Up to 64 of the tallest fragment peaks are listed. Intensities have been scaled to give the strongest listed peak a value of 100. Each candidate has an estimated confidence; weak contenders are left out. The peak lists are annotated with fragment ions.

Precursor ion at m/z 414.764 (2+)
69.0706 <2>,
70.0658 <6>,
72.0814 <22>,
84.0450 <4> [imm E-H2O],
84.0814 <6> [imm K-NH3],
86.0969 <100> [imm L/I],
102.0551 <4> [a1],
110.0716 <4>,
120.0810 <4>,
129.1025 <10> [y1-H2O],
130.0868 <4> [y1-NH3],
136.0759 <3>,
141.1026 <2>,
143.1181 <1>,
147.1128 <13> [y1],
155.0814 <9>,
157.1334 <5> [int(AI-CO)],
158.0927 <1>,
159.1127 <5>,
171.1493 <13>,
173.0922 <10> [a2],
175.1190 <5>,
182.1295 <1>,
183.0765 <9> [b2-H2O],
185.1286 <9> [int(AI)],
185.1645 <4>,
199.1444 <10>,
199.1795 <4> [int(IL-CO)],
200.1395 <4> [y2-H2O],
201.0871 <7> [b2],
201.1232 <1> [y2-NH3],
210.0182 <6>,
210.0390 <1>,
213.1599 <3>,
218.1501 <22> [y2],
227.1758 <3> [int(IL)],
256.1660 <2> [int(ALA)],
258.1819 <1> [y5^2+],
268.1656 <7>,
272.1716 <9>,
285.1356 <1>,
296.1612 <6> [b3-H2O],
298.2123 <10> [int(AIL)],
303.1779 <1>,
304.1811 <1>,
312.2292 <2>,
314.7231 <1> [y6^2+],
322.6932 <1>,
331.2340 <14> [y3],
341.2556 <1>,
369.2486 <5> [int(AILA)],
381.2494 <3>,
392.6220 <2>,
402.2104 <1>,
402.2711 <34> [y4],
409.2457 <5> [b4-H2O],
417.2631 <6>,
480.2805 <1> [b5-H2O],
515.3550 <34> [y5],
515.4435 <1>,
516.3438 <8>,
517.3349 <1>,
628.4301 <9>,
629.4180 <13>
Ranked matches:
- EAILALAK (confidence 60%)
- EAIIALAK (confidence 35%)

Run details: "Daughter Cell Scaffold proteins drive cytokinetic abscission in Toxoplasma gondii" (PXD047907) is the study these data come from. The sample analysed here came from Toxoplasma gondii GT1. Experimental condition: material: tachyzoites. The protease here was trypsin. Mass spectrometer: Q Exactive.